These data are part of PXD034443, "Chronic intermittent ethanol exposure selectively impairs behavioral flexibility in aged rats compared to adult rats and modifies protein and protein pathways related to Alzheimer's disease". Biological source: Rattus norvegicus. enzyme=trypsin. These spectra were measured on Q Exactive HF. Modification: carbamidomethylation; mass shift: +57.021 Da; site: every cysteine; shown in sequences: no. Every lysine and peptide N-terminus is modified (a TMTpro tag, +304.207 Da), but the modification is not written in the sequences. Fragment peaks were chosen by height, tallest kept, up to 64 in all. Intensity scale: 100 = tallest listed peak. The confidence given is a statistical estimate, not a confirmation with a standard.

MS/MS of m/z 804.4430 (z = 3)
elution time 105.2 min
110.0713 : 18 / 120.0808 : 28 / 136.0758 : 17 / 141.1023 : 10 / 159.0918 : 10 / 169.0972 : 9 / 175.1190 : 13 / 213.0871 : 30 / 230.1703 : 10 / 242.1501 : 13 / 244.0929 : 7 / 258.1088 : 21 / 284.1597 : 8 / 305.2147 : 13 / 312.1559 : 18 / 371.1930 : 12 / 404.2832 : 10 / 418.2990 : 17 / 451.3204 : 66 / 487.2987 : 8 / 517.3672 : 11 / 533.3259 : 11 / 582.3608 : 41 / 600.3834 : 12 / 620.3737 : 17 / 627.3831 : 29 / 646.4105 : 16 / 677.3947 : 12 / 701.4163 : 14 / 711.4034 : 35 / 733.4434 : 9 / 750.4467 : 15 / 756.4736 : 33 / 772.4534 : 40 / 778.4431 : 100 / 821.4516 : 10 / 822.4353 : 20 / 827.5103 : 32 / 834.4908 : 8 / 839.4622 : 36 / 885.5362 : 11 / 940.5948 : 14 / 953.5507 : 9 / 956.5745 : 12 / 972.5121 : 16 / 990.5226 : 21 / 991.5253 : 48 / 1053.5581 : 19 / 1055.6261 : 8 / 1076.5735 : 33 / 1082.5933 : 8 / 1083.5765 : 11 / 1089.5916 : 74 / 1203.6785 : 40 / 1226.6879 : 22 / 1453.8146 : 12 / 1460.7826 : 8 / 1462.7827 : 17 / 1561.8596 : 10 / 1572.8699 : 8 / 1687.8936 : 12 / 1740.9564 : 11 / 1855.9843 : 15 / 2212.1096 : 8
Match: LW[Oxidation]GTPDVIQEIQEMK [probable, 90%]
Modified residues: oxidation on W2
Precursor mass error: +0.3 ppm
Share of listed intensity explained: 42%
Backbone bonds with an ion: 10 of 14
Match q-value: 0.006
Protein: Solute carrier family 2, facilitated glucose transporter member 3 (Slc2a3, Q07647)
Organism: Rattus norvegicus
Neutral mass: 2410.307 Da
Order not fixed by the main ion series: P5-D6, I8-I11
Ion assignments:
m/z 159.0918: immonium W
m/z 305.2147: tag ion
m/z 312.1559: internal PDV
m/z 371.1930: internal IQE
m/z 418.2990: b1+
m/z 451.3204: y1+
m/z 582.3608: y2+
m/z 620.3737: b2+
m/z 677.3947: b3+
m/z 711.4034: y3+
m/z 750.4467: a4+
m/z 778.4431: b4+
m/z 821.4516: y4-H2O+
m/z 822.4353: y4-NH3+
m/z 839.4622: y4+
m/z 972.5121: b6-H2O+
m/z 990.5226: b6+
m/z 1089.5916: b7+
m/z 1572.8699: b11+